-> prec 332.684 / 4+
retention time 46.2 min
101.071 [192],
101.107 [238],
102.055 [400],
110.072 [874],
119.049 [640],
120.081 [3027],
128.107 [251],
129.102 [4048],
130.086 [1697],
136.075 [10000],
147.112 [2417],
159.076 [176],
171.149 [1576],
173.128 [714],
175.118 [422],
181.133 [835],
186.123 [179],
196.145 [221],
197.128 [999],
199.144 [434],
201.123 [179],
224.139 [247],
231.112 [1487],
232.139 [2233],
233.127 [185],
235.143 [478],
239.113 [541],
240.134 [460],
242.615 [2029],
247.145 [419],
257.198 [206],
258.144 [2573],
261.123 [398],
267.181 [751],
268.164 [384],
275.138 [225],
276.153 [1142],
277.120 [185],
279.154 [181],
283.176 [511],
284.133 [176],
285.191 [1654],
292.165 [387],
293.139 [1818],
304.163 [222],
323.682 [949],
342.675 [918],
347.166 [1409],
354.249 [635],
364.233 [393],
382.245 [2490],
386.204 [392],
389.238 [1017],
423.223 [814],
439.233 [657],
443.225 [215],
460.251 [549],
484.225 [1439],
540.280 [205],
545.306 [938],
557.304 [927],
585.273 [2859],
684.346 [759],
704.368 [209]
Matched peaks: 175.118 y1+, 232.139 y2+, 347.166 y3+, 484.225 y4+, 242.615 y4++, 585.273 y5+, 293.139 y5++, 684.346 y6+, 342.675 y6++, 186.123 b2+, 285.191 b3+, 382.245 b4+, 545.306 b5+, 284.133 y5-H2O++, 267.181 b3-H2O+, 268.164 b3-NH3+, 364.233 b4-H2O+, 540.280 b10-NH3++, 101.107 a1+, 257.198 a3+, 354.249 a4+, 171.149 int. VV-CO, 173.128 int. VT-CO, 197.128 int. VP, 199.144 int. VV, 201.123 int. VT, 233.127 int. PY-CO, 239.113 int. TH, 261.123 int. PY, 110.072 imm. H, 136.075 imm. Y
Proposed peptide: KGVPYVVTHDGR
Probability: 99%
Chemical formula: C59H94N18O17 | Intensity explained: 57% | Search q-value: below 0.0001 | From protein: Small ribosomal subunit protein eS4B (RPS4B, P0CX36) | Species: Saccharomyces cerevisiae | Observed mass: 1326.707 Da | Residues whose order the peaks leave open: K1-G2

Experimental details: Taxonomy: Saccharomyces cerevisiae. Sample conditions: material: whole cell lysate, affinity pulldown eluate; medium: YPD; time: mid-exponential phase. The proteins had been digested by trypsin. Analysis was carried out on Q Exactive.